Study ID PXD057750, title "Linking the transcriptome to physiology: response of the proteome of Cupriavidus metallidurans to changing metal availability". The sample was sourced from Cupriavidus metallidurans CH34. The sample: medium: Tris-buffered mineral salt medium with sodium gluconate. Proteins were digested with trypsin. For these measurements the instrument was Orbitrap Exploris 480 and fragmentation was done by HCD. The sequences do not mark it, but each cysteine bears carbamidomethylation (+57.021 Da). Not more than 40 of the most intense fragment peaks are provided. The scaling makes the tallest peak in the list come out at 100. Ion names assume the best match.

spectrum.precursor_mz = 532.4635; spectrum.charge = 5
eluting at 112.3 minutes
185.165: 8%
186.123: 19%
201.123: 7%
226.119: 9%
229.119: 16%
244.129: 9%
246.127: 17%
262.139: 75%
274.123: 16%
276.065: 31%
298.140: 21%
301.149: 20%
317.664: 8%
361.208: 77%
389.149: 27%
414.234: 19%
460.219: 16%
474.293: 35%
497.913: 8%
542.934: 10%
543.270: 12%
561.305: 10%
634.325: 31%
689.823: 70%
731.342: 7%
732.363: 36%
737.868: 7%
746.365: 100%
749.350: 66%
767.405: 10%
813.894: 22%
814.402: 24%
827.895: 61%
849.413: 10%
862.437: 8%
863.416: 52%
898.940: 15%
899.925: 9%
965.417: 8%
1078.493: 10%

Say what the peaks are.
186.123: b2, 201.123: internal DI-CO, 229.119: internal DI, 244.129: y2-H2O, 246.127: internal CL-CO, 262.139: y2, 274.123: internal CL, 276.065: internal DC, 301.149: b3, 317.664: y5(2+), 361.208: y3, 389.149: internal IDC, 414.234: b4, 460.219: b12(3+), 474.293: y4, 497.913: b13(3+), 561.305: b5, 634.325: y5, 689.823: b12(2+), 731.342: y6-H2O, 746.365: b13(2+), 749.350: y6, 827.895: b14(2+), 862.437: y7, 863.416: b15(2+), 898.940: b16(2+), 899.925: y15(2+)

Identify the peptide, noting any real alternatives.
GKDIFVEAHHEDLYAAIDCLVDK (near certain)